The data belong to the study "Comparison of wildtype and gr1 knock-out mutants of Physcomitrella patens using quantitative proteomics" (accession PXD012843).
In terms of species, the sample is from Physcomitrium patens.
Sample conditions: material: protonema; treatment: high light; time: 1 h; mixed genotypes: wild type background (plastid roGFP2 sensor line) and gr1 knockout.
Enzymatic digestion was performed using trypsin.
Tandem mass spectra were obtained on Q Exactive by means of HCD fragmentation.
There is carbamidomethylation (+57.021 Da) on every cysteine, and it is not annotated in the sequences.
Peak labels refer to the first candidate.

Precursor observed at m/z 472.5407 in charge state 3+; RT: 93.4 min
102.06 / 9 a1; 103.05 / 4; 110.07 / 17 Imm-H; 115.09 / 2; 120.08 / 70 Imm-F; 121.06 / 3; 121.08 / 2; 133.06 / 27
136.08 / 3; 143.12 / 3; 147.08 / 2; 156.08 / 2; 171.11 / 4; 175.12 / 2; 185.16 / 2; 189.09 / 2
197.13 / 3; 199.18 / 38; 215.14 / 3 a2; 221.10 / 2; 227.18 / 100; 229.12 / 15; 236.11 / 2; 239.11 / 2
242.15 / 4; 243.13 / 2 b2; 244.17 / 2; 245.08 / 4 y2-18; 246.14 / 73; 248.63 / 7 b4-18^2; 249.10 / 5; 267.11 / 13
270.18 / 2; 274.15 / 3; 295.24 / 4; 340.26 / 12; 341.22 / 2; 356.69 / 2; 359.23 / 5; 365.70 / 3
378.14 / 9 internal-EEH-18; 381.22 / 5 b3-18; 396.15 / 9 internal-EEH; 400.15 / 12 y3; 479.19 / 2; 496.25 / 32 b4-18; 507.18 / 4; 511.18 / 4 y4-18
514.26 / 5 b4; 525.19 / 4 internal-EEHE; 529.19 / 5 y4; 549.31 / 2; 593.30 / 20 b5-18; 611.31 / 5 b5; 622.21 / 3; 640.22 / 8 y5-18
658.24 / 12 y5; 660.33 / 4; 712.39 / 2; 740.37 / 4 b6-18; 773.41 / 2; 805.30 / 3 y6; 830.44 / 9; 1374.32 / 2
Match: ELRDPFEEHED - 0.99
Modifications: none | Molecular formula: C60H86N16O24 | Calculated monoisotopic mass: 1414.6001 Da | Intensity explained: 40% | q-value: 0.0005 | Protein: Protein PsbN (psbN, Q6YXN0) | Protein positions: 33-43 | Organism: Physcomitrium patens | Order not fixed by the main ion series: E1-L2, R3-D4, H9-D11